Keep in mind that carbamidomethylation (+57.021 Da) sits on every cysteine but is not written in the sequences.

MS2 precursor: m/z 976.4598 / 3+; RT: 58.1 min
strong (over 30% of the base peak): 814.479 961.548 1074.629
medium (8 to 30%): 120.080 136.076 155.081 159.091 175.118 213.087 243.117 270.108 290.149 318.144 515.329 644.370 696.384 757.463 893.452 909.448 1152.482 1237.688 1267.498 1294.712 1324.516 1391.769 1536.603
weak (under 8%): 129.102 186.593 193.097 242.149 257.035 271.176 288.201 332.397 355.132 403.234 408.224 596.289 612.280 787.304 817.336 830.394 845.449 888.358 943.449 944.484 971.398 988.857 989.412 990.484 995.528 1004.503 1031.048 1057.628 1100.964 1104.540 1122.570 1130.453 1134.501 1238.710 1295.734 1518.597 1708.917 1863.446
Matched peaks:
175.118	y1
288.201	y2
515.329	y4
644.370	y5
757.463	y6
814.479	y7
961.548	y8
1074.629	y9
1237.688	y10
1294.712	y11
1391.769	y12
696.384	y12++
787.304	b6
888.358	b7
989.412	b8
1152.482	b9
1267.498	b10
1324.516	b11
1536.603	b13
817.336	b14++
271.176	y2-NH3
971.398	b8-H2O
1518.597	b13-H2O
193.097	a2
155.081	internal GP
213.087	internal PD
270.108	internal DGP
318.144	internal PGY
120.080	immonium F
136.076	immonium Y
159.091	immonium W
Proposed peptides:
1) GYWNEHTTYDGPDPGYIFGLENLIR, confident
Precursor error: +0.5 ppm | Observed mass: 2926.358 Da

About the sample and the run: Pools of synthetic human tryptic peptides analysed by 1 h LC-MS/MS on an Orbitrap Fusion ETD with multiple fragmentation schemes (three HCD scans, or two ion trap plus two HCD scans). The sample: run type: standard. Fragmentation method: HCD. Source: synthetic peptides.